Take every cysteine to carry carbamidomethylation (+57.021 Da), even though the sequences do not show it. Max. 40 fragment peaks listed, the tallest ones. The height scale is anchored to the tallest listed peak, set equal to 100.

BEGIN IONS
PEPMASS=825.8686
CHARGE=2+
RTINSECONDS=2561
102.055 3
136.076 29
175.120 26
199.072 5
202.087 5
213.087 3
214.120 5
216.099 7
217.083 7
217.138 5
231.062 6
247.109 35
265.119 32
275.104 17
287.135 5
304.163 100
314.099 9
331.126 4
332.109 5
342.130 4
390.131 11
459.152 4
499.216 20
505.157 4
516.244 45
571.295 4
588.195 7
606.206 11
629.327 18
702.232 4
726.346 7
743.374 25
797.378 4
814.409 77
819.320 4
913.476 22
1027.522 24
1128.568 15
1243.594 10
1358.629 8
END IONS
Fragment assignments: a1 = 102.055 | immonium Y = 136.076 | y1 = 175.120 | internal DT-H2O = 199.072 | internal PD = 213.087 | internal NV = 214.120 | internal TN = 216.099 | internal DT = 217.083 | internal DD = 231.062 | a2 = 265.119 | b2-H2O = 275.104 | y2-NH3 = 287.135 | y2 = 304.163 | internal DDT-H2O = 314.099 | internal DTN = 331.126 | internal DDT = 332.109 | internal PDE = 342.130 | b3-H2O = 390.131 | y4-NH3 = 499.216 | b4-H2O = 505.157 | y4 = 516.244 | b5-H2O = 606.206 | y5 = 629.327 | y6-NH3 = 726.346 | y6 = 743.374 | y7-NH3 = 797.378 | y7 = 814.409 | b7-H2O = 819.320 | y8 = 913.476 | y9 = 1027.522 | y10 = 1128.568 | y11 = 1243.594 | y12 = 1358.629
Best hit: EYDDTNVANLPDER
Reliability: very strong, 99%
Other contenders: none found
Modified residues: none
Share of listed intensity explained: 90%
Bonds covered: 11 of 13
Protein: Cytoplasmic filament protein A (HMPREF9195_01618, A0AA87TEN0)
Protein positions: 372-385
Observed mass: 1649.723 Da
Residues whose order the peaks leave open: E1-Y2, P11-D12

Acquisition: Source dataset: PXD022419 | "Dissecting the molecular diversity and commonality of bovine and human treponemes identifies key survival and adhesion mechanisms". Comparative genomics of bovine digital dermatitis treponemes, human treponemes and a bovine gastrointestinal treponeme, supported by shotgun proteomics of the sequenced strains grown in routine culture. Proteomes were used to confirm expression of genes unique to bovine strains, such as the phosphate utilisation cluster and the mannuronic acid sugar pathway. The protease used was trypsin. Source instrument: Q Exactive.